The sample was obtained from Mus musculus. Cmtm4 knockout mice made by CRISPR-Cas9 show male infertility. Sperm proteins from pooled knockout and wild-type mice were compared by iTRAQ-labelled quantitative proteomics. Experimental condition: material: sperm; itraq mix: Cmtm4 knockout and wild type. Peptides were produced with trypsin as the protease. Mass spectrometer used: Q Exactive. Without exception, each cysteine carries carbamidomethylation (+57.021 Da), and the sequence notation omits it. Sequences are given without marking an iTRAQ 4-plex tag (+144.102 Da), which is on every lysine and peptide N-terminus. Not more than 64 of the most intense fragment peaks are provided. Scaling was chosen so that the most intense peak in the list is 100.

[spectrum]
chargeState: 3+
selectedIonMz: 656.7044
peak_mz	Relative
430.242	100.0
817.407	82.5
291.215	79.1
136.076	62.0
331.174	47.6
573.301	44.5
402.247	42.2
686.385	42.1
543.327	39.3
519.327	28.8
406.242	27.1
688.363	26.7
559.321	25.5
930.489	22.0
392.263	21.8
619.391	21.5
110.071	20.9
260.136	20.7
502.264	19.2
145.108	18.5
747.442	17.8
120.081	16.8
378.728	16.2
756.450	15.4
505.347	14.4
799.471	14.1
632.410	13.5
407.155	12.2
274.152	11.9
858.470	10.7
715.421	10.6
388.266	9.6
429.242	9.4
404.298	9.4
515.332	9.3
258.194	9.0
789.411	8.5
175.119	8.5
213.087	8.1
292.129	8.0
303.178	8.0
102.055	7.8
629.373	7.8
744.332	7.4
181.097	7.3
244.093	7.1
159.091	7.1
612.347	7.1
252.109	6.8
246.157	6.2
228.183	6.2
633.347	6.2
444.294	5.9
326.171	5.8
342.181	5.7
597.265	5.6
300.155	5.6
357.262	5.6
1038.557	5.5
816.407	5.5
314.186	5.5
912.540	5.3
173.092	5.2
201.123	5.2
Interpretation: ELDAIIQEGVHNITK - very strong, 99%
Mass error: -0.9 ppm
Matched intensity: 32%
Backbone bonds with an ion: 11 of 14
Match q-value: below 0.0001
Protein: ATP-dependent RNA helicase SUPV3L1, mitochondrial (Supv3l1, Q80YD1)
Organism: Mus musculus
Measured neutral mass: 1967.091 Da
Fragment assignments: 102.055 [imm(E)], 110.071 [imm(H)], 145.108 [whole tag], 246.157 [a1], 274.152 [b1], 291.215 [y1], 300.155 [int(LDA)], 378.728 [y5++], 392.263 [y2], 502.264 [b3], 505.347 [y3], 573.301 [b4], 619.391 [y4], 633.347 [y10-NH3++], 686.385 [b5], 756.450 [y5], 799.471 [b6], 912.540 [y7], 1038.557 [b8-H2O]